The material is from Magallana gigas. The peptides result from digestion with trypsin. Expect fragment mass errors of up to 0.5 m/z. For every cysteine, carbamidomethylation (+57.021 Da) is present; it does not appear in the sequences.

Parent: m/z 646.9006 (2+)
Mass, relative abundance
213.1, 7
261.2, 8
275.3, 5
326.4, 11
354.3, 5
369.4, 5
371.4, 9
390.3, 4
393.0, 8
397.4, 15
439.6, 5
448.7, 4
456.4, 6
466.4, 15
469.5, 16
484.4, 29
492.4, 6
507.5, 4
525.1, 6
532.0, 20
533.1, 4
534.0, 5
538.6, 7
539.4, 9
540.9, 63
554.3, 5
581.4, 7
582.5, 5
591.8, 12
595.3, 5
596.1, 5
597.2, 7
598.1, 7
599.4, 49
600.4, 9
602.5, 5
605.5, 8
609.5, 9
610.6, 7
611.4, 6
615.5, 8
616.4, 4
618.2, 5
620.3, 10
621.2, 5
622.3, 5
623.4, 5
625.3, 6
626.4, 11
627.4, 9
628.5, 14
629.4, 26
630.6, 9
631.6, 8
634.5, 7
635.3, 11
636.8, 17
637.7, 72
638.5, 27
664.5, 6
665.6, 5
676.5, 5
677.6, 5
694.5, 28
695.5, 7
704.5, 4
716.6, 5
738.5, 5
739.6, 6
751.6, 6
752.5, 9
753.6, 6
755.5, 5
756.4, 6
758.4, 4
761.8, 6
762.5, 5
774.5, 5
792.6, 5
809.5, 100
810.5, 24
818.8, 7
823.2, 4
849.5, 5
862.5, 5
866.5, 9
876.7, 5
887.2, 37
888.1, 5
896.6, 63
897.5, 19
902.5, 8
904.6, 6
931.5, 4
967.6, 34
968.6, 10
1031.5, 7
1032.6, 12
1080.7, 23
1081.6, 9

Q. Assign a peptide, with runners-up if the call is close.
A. VIIASPLPLQNK
Match probability: 0.99
Not ruled out: -

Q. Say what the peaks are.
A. 213.1 -> b2, 261.2 -> y2, 326.4 -> b3, 369.4 -> a4, 397.4 -> b4, 456.4 -> a5, 466.4 -> b5-H2O, 484.4 -> b5, 532.0 -> y10-H2O^2, 540.9 -> y10^2, 599.4 -> y5, 600.4 -> y5+i, 637.7 -> p-H2O^2, 676.5 -> b7-H2O, 694.5 -> b7, 809.5 -> y7, 810.5 -> y7+i, 896.6 -> y8, 897.5 -> y8+i, 904.6 -> b9, 967.6 -> y9, 968.6 -> y9+i, 1032.6 -> b10, 1080.7 -> y10, 1081.6 -> y10+i

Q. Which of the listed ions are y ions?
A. y2, y5, y7, y8, y9 and y10.

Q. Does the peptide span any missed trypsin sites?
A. It has none.

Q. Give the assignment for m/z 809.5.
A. mz=809.5; ion=y7; description=the last 7 residues (PLPLQNK), charge 1+

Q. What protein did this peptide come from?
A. Amine oxidase (maoA, Q70PK2), residues 265 to 276 (other genes whose proteins hold it: 4).